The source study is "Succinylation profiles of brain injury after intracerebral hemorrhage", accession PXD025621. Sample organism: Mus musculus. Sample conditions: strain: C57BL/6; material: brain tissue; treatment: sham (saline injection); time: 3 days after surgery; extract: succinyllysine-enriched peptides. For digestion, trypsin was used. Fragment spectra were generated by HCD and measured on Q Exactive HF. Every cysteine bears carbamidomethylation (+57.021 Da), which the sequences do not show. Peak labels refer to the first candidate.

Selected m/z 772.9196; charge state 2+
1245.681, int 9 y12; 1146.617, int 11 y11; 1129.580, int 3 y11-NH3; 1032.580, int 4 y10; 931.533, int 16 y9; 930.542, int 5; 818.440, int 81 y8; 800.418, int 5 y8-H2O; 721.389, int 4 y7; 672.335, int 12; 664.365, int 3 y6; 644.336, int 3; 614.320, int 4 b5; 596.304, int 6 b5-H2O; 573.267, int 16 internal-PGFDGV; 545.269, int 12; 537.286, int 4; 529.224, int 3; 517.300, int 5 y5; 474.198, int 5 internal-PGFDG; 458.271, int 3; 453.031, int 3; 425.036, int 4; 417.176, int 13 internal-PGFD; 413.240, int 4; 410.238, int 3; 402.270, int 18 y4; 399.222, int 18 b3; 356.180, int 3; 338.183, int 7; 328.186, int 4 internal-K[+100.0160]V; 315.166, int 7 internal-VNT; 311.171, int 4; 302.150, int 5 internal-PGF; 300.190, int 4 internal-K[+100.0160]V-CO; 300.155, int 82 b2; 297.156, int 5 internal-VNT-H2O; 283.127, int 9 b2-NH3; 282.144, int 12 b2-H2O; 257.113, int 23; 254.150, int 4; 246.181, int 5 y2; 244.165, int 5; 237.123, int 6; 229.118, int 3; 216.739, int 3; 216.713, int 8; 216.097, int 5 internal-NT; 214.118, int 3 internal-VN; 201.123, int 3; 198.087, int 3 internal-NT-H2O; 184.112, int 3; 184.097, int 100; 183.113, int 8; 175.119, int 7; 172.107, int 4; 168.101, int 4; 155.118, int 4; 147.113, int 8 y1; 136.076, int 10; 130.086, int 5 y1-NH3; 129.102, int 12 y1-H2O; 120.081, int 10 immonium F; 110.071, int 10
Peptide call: AK[+100.0160]VNTIPGFDGVVK (99%)
Source protein: Propionyl-CoA carboxylase alpha chain, mitochondrial (Pcca, Q91ZA3); Neutral mass: 1543.825 Da; Order not shown by the fragments: A1-K2, G11-V12